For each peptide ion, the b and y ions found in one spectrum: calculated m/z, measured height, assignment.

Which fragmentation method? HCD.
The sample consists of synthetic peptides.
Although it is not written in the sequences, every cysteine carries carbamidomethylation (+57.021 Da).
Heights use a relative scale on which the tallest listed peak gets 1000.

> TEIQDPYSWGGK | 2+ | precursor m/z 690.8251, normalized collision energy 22
147.1128 , 20 y1
204.1343 , 40 y2
231.0975 , 1000 b2
261.1557 , 170 y3
344.1816 , 400 b3
447.2350 , 100 y4
472.2402 , 210 b4
519.2380 , 70 y9²⁺
534.2671 , 100 y5
575.7800 , 780 y10²⁺
587.2672 , 330 b5
640.3013 , 30 y11²⁺
697.3304 , 30 y6
794.3832 , 770 y7
847.3832 , 40 b7
909.4101 , 810 y8
934.4153 , 30 b8
1037.4686 , 630 y9
1120.4945 , 40 b9
1150.5527 , 420 y10
1177.5160 , 20 b10
1234.5375 , 10 b11

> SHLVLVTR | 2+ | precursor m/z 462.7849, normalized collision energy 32
175.1190 , 180 y1
225.0982 , 1000 b2
276.1666 , 40 y2
338.1823 , 290 b3
375.2350 , 80 y3
419.2689 , 130 y7²⁺
437.2507 , 60 b4
488.3191 , 240 y4
550.3348 , 30 b5
587.3875 , 580 y5
700.4716 , 870 y6

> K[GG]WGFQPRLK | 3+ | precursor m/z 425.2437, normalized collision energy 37
147.1128 , 80 y1
257.1790 , 40 y4²⁺
260.1969 , 30 y2
416.2980 , 70 y3
423.2532 , 70 y7²⁺
429.2245 , 90 b2
486.2459 , 70 b3
513.3508 , 1000 y4
516.2929 , 30 y8²⁺
633.3143 , 30 b4
641.4093 , 160 y5
788.4777 , 80 y6
845.4992 , 380 y7
1031.5785 , 130 y8

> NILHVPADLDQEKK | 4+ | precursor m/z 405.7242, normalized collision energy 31
138.1075 , 10 y2²⁺
147.1128 , 340 y1
228.1343 , 130 b2
266.6581 , 100 y4²⁺
275.2078 , 420 y2
324.1716 , 160 y5²⁺
341.2183 , 40 b3
348.5171 , 490 y9³⁺
380.7136 , 540 y6²⁺
404.2504 , 140 y3
427.2262 , 300 y11³⁺
438.2271 , 590 y7²⁺
464.9209 , 220 y12³⁺
473.7456 , 340 y8²⁺
478.2773 , 230 b4
522.2720 , 1000 y9²⁺
532.3090 , 310 y4
571.8062 , 310 y10²⁺
577.3456 , 30 b5
647.3359 , 830 y5
760.4199 , 270 y6
875.4469 , 340 y7
946.4840 , 320 y8
1043.5367 , 180 y9

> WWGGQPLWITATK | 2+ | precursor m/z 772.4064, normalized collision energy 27
147.1128 , 40 y1
248.1605 , 60 y2
319.1976 , 50 y3
373.1659 , 300 b2
420.2453 , 200 y4
430.1874 , 60 b3
465.2764 , 40 y8²⁺
487.2088 , 60 b4
533.3293 , 190 y5
615.2674 , 100 b5
679.3668 , 100 y12²⁺
712.3202 , 20 b6
719.4086 , 180 y6
825.4042 , 20 b7
832.4927 , 50 y7
929.5455 , 860 y8
1057.6040 , 50 y9
1114.6255 , 110 y10
1124.5676 , 20 b9
1171.6470 , 1000 y11
1357.7263 , 90 y12
1397.7001 , 50 b12

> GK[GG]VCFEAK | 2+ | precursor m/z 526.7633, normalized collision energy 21
147.1128 , 150 y1
218.1499 , 160 y2
300.1666 , 530 b2
347.1925 , 100 y3
399.2350 , 330 b3
494.2609 , 240 y4
498.2526 , 570 y7²⁺
559.2657 , 120 b4
654.2916 , 590 y5
706.3341 , 90 b5
753.3600 , 1000 y6
835.3767 , 230 b6
906.4138 , 170 b7

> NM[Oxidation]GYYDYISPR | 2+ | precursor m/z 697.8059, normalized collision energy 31
175.1190 , 40 y1
262.0856 , 460 b2
272.1717 , 150 y2
319.1071 , 180 b3
359.2037 , 380 y3
472.2878 , 170 y4
482.1704 , 50 b4
635.3511 , 470 y5
645.2337 , 10 b5
750.3781 , 430 y6
913.4414 , 740 y7
1076.5048 , 250 y8
1133.5262 , 1000 y9